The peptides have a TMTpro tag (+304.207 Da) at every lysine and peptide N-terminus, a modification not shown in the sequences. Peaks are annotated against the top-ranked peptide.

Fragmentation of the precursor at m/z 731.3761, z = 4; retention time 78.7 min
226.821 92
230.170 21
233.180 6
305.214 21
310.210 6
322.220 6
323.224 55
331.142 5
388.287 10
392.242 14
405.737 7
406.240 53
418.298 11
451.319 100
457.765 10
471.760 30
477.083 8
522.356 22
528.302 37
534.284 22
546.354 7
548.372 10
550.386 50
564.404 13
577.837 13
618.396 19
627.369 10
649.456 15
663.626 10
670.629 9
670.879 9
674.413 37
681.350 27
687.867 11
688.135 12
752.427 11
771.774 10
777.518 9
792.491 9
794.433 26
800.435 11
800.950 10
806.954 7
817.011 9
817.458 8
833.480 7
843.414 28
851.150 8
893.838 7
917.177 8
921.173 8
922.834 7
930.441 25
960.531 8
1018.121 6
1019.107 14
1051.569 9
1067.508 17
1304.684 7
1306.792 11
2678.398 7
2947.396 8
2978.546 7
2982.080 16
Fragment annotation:
whole tag: 305.214
int AMGA: 331.142
b5^2: 406.240
b1: 418.298
b6^2: 471.760
b7^2: 528.302
b3: 546.354
b8^2: 577.837
b9^2: 627.369
b10^2: 670.879
b4: 674.413
b13^2: 800.435
y6: 843.414
y7: 930.441
y8: 1067.508
Putative peptide: LGAQHMLVVSAMGANAHSPFFYNR, probability 0.99
Chemical formula: C125[13C]7H201N35[15N]2O34S2 | Error: -0.0 ppm | Share of listed intensity explained: 28% | Cleavages seen: 13 of 23 | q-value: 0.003

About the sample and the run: For digestion, trypsin was used. Instrument | Orbitrap Fusion Lumos.